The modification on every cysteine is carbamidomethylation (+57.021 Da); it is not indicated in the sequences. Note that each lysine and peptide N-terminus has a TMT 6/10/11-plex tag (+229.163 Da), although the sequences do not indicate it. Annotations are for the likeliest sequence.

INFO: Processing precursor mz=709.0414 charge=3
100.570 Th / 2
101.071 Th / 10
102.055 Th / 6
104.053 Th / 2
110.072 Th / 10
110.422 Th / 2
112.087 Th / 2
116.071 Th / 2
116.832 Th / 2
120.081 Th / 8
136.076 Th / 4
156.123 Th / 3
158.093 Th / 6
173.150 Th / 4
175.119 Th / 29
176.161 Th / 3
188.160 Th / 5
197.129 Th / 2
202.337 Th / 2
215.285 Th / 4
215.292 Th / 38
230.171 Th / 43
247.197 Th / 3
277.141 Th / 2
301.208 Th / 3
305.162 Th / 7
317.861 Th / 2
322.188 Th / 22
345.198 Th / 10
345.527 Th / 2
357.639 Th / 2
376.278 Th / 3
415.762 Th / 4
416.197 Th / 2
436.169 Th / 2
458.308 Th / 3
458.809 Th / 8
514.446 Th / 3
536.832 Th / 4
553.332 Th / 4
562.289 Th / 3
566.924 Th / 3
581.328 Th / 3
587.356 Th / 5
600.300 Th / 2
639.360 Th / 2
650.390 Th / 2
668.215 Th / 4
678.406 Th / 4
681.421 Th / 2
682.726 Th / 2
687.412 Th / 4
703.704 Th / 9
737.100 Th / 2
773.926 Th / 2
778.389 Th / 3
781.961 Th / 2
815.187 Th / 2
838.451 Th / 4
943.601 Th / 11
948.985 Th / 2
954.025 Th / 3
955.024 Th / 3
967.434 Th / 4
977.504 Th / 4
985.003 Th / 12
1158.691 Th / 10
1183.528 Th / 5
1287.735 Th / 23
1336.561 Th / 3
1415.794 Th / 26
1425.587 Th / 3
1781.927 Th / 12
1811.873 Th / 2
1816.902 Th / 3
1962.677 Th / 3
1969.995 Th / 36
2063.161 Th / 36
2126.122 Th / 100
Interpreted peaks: y1 175.119; y2 322.188; y7 967.434; b1 345.198; b4^2 415.762; b5 943.601; b7 1158.691; b8 1287.735; b9 1415.794; b10^2 773.926; y1-NH3 158.093; y2-NH3 305.162; immonium Q 101.071; immonium E 102.055; immonium M 104.053; immonium R-NH3 112.087; immonium F 120.081; whole tag 230.171
Peptide matches:
1. DAKGISQEQMQEFR, confident
Modified residues: only the fixed ones; Protein's organism: Homo sapiens; Precursor neutral mass: 2124.102 Da

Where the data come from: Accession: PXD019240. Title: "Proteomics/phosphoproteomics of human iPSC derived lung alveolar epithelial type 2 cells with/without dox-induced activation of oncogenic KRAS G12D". The sample derives from Homo sapiens. The sample: strain: iPSC line with NKX2-1 GFP and SFTPC tdTomato reporters; material: iPSC-derived alveolar epithelial type 2 cells; genotype: doxycycline-inducible KRAS G12D in AAVS1; extract: whole proteome; tmt mix: doxycycline vs vehicle. Digested with trypsin. The mass spectrometer was Q Exactive HF-X. Fragment peaks have been charge-reduced to 1+ wherever their charge could be determined.